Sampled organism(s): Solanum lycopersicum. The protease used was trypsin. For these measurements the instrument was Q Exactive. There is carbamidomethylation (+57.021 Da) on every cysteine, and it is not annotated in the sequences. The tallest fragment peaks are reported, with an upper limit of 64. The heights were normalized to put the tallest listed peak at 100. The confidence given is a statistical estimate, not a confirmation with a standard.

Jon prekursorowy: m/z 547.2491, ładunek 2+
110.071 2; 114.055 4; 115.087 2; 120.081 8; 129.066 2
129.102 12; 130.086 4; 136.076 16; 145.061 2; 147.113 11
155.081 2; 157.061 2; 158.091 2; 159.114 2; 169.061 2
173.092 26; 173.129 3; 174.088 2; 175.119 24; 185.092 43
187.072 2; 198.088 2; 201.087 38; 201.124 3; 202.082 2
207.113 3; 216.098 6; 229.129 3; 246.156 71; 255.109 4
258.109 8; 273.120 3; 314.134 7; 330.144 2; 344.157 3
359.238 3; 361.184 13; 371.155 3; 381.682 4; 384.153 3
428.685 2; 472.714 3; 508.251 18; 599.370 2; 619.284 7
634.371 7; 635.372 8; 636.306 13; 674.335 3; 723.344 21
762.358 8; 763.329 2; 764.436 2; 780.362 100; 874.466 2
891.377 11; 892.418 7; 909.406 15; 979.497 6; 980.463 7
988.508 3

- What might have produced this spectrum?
  1. [Acetyl]-AAEGSQFDAR [0.99]

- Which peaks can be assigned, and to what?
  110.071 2 n/a; 114.055 4 b1; 115.087 2 n/a; 120.081 8 F immonium; 129.066 2 n/a
129.102 12 n/a; 130.086 4 n/a; 136.076 16 n/a; 145.061 2 GS internal; 147.113 11 n/a
155.081 2 n/a; 157.061 2 n/a; 158.091 2 y1-NH3; 159.114 2 n/a; 169.061 2 EG-H2O internal
173.092 26 AE-CO internal; 173.129 3 n/a; 174.088 2 n/a; 175.119 24 y1; 185.092 43 b2
187.072 2 EG internal; 198.088 2 SQ-H2O internal; 201.087 38 AE internal; 201.124 3 n/a; 202.082 2 n/a
207.113 3 n/a; 216.098 6 SQ internal; 229.129 3 y2-NH3; 246.156 71 y2; 255.109 4 GSQ-H2O internal
258.109 8 AEG internal; 273.120 3 GSQ internal; 314.134 7 b3; 330.144 2 n/a; 344.157 3 y3-NH3
359.238 3 n/a; 361.184 13 y3; 371.155 3 b4; 381.682 4 y7-H2O++; 384.153 3 n/a
428.685 2 n/a; 472.714 3 n/a; 508.251 18 y4; 599.370 2 n/a; 619.284 7 y5-NH3
634.371 7 n/a; 635.372 8 n/a; 636.306 13 y5; 674.335 3 n/a; 723.344 21 y6
762.358 8 y7-H2O; 763.329 2 n/a; 764.436 2 n/a; 780.362 100 y7; 874.466 2 n/a
891.377 11 n/a; 892.418 7 n/a; 909.406 15 y8; 979.497 6 n/a; 980.463 7 n/a
988.508 3 n/a